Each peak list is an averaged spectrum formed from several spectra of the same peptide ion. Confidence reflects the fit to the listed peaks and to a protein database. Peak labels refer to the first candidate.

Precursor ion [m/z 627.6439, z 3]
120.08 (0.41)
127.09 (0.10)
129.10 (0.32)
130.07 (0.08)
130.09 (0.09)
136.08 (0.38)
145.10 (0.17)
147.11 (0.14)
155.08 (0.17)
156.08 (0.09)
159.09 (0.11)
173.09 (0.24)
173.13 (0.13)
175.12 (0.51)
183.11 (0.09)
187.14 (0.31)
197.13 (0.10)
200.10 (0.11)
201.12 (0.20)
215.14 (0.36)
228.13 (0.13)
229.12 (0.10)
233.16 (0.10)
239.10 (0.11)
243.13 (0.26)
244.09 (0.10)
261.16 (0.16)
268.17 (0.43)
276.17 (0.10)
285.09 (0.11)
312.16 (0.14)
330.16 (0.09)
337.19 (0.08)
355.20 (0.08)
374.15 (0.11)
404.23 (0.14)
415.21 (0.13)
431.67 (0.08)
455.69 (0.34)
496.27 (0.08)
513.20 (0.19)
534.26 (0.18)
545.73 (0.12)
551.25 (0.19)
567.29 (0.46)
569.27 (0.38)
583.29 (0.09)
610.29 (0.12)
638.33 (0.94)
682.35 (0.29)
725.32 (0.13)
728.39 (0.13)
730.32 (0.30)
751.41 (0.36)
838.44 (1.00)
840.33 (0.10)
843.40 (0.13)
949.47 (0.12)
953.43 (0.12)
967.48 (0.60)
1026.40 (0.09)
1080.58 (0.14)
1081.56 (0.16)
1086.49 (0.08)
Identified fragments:
147.11 → y_1 +K
415.21 → y_3 +HM
730.32 → y_6 +GEE
843.40 → y_7 +L
1086.49 → y_9 +DQ
569.27 → b_6
682.35 → b_7 +I
129.10 → y_1-H2O
130.09 → y_1-NH3
551.25 → b_6-H2O
Call: HSSGTVILDQLGEEHMK [90%]
Modified residues: none | Formula: C79H129N23O28S | Calculated mass: 1879.9098 Da | Bonds covered: 7 of 16 | Protein match: Phosphopentomutase (deoB, P0A6K6) | Location: 146-162 | Species: Escherichia coli | Stretches of unproven order: H1-V6, D9-Q10, G12-E14, H15-M16

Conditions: Sampled organism(s): Escherichia coli. Precursors were fragmented using HCD.